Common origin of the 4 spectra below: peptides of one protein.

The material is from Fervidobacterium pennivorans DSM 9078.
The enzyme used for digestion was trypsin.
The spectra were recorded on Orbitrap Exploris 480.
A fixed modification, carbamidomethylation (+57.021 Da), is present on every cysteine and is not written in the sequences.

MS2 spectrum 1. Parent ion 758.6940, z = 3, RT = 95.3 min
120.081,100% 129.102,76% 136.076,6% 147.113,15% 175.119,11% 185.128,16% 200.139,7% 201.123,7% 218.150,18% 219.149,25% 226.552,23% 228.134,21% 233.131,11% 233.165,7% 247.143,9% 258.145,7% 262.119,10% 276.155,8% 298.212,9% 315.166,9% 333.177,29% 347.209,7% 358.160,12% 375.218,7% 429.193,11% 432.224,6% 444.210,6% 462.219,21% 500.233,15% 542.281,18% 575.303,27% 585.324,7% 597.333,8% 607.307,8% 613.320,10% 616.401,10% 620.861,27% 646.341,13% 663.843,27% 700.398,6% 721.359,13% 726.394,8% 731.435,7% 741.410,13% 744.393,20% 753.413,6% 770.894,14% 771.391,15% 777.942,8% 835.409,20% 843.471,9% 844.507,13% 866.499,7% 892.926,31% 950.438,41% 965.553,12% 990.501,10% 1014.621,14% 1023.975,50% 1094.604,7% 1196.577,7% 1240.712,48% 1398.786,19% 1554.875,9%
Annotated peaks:
120.081,imm F
136.076,imm Y
175.119,y1
200.139,a3
228.134,b3
607.307,y9^2
663.843,y10^2
721.359,y11^2
770.894,y12^2
771.391,y12^2 iso1
835.409,y13^2
892.926,y14^2
950.438,y15^2
1023.975,y16^2
1196.577,y9-NH3
ID: GGIFDDEVDISYFENEIRR [99%]

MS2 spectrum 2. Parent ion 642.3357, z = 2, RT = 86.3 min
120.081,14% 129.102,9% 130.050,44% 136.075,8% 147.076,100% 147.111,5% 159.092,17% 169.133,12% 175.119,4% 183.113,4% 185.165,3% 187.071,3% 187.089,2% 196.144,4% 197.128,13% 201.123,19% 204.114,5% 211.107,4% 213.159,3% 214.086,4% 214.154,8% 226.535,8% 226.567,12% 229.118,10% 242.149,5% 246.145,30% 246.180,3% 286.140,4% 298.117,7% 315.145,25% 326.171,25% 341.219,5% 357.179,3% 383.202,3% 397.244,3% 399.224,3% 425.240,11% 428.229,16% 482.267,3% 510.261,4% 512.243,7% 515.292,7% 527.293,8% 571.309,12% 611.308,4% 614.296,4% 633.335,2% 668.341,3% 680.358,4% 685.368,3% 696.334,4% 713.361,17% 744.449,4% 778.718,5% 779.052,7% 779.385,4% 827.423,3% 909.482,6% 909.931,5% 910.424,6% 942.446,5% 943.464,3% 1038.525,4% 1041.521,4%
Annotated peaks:
130.050,y1-NH3
147.076,y1
159.092,imm W
169.133,int(PV-CO)
185.165,int(LV-CO)
187.071,int(GE)
197.128,int(PV)
213.159,int(LV)
214.154,int(QL-CO)
229.118,y2-NH3
242.149,int(QL)
246.145,y2
286.140,int(VGE)
298.117,b2-NH3
315.145,b2
326.171,int(EPV)
341.219,int(QLV)
357.179,y3-H2O
399.224,int(LVGE)
425.240,int(PVEV)
428.229,b3
527.293,b4
571.309,y5
633.335,precursor-H2O^2
685.368,a6
696.334,b6-NH3
713.361,b6
909.482,b8
1038.525,b9
ID: WQLVGEPVEVQ [99%]

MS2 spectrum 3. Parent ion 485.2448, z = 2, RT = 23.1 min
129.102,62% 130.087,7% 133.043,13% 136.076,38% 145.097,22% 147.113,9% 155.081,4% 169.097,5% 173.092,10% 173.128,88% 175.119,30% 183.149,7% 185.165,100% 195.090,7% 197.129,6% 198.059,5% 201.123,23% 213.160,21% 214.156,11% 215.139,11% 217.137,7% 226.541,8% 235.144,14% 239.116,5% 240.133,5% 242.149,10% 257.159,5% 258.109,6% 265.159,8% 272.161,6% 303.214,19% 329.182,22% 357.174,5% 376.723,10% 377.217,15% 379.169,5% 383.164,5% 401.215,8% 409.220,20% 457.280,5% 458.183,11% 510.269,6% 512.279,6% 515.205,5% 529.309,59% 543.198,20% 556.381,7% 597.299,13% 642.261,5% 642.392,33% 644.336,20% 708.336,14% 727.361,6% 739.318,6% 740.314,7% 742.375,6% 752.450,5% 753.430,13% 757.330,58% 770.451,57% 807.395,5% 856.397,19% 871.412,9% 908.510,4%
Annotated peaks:
133.043,imm C(cam)
185.165,a2
197.129,y2-H2O
213.160,b2
215.139,y2
272.161,y3
379.169,y7^2
409.220,y4
510.269,y5
597.299,y6
739.318,y7-H2O
757.330,y7
856.397,y8
ID: IVCSTHGPV [99%]

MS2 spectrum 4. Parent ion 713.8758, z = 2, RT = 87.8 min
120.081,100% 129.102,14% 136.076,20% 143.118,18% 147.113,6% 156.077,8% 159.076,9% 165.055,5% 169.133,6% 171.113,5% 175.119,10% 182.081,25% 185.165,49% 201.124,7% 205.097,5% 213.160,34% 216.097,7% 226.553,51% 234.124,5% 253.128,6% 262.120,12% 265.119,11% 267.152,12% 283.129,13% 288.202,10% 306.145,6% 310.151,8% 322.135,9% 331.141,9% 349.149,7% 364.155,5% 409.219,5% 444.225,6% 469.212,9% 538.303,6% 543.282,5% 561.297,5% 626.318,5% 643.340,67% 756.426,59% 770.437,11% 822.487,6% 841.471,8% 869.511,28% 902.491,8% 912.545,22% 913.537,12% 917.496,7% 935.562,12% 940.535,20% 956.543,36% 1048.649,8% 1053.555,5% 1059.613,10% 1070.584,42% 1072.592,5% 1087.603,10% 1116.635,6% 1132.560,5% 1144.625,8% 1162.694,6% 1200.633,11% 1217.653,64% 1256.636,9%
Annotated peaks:
120.081,imm F
136.076,imm Y
143.118,a2
171.113,b2
182.081,y1
265.119,y2-H2O
283.129,y2
306.145,int(FGT)
469.212,y4-H2O
841.471,b8
912.545,a9
940.535,b9
1059.613,a10
1070.584,b10-NH3
1087.603,b10
1116.635,a11
1144.625,b11
1256.636,y11
ID: GLPNRVFGVFGTY [99%]

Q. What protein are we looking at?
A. Flavoprotein (Ferpe_0664, H9UB99).

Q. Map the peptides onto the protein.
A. GGIFDDEVDISYFENEIRR (175-193), IVCSTHGPV (220-228), GLPNRVFGVFGTY (331-343), WQLVGEPVEVQ (362-372).

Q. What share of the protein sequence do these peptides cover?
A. 52 of its 397 residues (13%).